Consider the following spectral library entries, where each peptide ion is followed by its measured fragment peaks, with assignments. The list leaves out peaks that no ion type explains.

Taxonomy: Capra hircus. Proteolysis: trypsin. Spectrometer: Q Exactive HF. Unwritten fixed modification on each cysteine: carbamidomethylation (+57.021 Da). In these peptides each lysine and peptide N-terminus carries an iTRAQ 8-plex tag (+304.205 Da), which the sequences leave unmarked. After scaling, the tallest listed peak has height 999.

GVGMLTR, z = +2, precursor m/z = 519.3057
104.05 / 281 imm M
112.09 / 256 imm R-NH3
158.09 / 265 y1-NH3
175.12 / 999 y1
259.14 / 247 y2-NH3
276.17 / 147 y2
305.21 / 104 intact tag
362.23 / 552 b1
372.22 / 265 y3-NH3
461.29 / 153 b2
577.31 / 233 y5
621.37 / 330 a4
649.36 / 441 b4
676.38 / 119 y6
762.44 / 224 b5
Probability: 0.95

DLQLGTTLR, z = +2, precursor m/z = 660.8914
101.07 / 142 imm Q
112.09 / 148 imm R-NH3
158.09 / 215 y1-NH3
175.12 / 959 y1
271.18 / 140 y2-NH3
288.20 / 66 y2
305.21 / 87 intact tag
420.23 / 593 b1
490.29 / 99 y4
533.32 / 131 b2
547.32 / 129 y5
633.38 / 157 a3
643.38 / 71 b3-H2O
771.43 / 61 y7-NH3
774.47 / 94 b4
788.46 / 169 y7
901.55 / 634 y8
1016.55 / 999 b7-NH3
Probability: 0.98

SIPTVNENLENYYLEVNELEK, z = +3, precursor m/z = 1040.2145
102.05 / 49 imm E
136.08 / 473 imm Y
226.08 / 100 internal-NE-H2O
243.13 / 168 internal-LE
244.09 / 306 internal-NE
249.16 / 95 internal-YL-CO
277.16 / 68 internal-YL
278.11 / 67 internal-NY
343.16 / 73 internal-VNE
357.18 / 111 internal-ENL
392.24 / 474 b1
451.31 / 339 y1
477.33 / 160 a2
487.31 / 332 b2-H2O
505.32 / 999 b2
541.26 / 97 internal-PTVNE
562.35 / 71 y2-H2O
580.36 / 178 y2
655.30 / 103 internal-PTVNEN
685.41 / 80 b4-H2O
693.44 / 142 y3
703.42 / 177 b4
774.50 / 72 a5
784.47 / 55 b5-H2O
802.49 / 294 b5
822.48 / 65 y4
916.53 / 127 b6
936.52 / 112 y5
1035.59 / 94 y6
1045.58 / 102 b7
1046.58 / 116 b7 iso1
1159.62 / 154 b8
1164.64 / 80 y7
1272.72 / 50 b9
1515.80 / 49 b11
Probability: 0.99

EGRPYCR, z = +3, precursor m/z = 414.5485
102.05 / 133 imm E
112.09 / 437 imm R-NH3
133.04 / 164 imm C(cam)
136.08 / 103 imm Y
158.09 / 173 y1-NH3
175.12 / 454 y1
214.13 / 84 internal-GR
233.13 / 248 internal-PY-CO
261.12 / 109 internal-PY
298.14 / 225 y4 2+
305.21 / 49 intact tag
318.12 / 190 y2-NH3
324.19 / 154 b3 2+
335.15 / 185 y2
367.67 / 48 y5-NH3 2+
372.72 / 55 b4 2+
404.70 / 367 y6 2+
421.16 / 64 internal-PYC
434.25 / 358 b1
454.25 / 57 b5 2+
481.19 / 86 y3-NH3
491.27 / 97 b2
498.21 / 346 y3
578.24 / 179 y4-NH3
595.27 / 999 y4
630.35 / 91 b3-NH3
791.37 / 118 y6-NH3
Probability: 0.99